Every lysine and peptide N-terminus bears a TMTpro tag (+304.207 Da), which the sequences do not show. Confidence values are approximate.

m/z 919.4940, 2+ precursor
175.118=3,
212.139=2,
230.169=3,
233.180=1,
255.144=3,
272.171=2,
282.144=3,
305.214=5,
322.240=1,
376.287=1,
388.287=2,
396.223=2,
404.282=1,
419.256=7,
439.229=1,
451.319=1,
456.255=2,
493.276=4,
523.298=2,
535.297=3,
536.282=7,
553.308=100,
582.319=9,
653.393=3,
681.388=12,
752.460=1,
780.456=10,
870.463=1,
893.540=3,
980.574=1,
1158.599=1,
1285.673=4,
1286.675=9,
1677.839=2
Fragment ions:
y5 553.31
b3 681.39
b4 780.46
b2 582.32
b1 419.26
y5-17 536.28
whole tag 305.21
b8 1285.67
b5 893.54
y2-17 255.14
y1 175.12
int(PPS) 282.14
a3 653.39
y5-18 535.30
y2 272.17
y4 456.26
b6 980.57
a4 752.46
y4-17 439.23
Suggested sequence: NYVVLSW[Trp->Kynurenin]DPPSPR
Conf.: good, 90%
Next best: none in contention
Chemical formula: C78[13C]7H129N19[15N]2O24 | Mass error: +2.2 ppm | Matched intensity: 84% | Protein: Myomesin 2 (Myom2, Q14BI5) | Residues: 525-537 | Measured neutral mass: 1836.973 Da | Order not shown by the fragments: W7-D8, P10-S11

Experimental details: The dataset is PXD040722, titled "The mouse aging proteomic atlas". The origin of the sample is Mus musculus. The proteins underwent trypsin digestion. Recorded on Orbitrap Fusion Lumos.